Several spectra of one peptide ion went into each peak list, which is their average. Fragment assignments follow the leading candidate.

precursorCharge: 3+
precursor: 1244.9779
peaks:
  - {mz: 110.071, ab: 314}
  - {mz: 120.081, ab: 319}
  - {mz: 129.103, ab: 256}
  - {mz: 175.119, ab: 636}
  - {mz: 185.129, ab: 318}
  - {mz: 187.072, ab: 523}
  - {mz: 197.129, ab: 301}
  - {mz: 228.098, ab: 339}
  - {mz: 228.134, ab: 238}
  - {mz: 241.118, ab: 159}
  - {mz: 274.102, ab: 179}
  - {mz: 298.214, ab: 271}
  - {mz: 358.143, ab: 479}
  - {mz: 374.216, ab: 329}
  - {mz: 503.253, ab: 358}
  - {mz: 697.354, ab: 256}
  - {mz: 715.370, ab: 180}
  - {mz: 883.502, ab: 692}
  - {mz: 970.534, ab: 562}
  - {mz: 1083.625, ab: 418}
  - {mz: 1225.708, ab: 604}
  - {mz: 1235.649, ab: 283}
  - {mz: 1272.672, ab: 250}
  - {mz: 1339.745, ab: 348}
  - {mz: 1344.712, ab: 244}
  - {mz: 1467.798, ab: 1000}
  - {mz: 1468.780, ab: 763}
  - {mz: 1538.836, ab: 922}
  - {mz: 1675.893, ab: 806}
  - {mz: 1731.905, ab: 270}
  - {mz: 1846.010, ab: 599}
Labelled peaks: y1 = 175.119, y3 = 374.216, y4 = 503.253, y8 = 883.502, y9 = 970.534, y10 = 1083.625, y12 = 1225.708, y13 = 1339.745, y15 = 1467.798, y16 = 1538.836, y17 = 1675.893, y19 = 1846.010, y26^2 = 1272.672, b2 = 187.072, b3 = 274.102, b8 = 715.370, y25-17^2 = 1235.649, b8-18 = 697.354, internal-AL = 185.129, internal-GVA = 228.134, internal-ALI = 298.214, H immonium = 110.071, F immonium = 120.081, y15 iso1 = 1468.780
Interpretation: GESTGVALIFVN(deam)GEGENVIGIHAGANAALSPALVEAQR (85%)
PTMs: deamidation on N12 | Calculated monoisotopic mass: 3731.9119 Da | Bonds covered: 16 of 37 | Residues whose order the peaks leave open: G1-E2, T4-L8, I9-N12, G13-I19, G20-I21, G24-A25, P31-V34, A36-Q37

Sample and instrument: The sample comes from Escherichia coli. These are HCD spectra.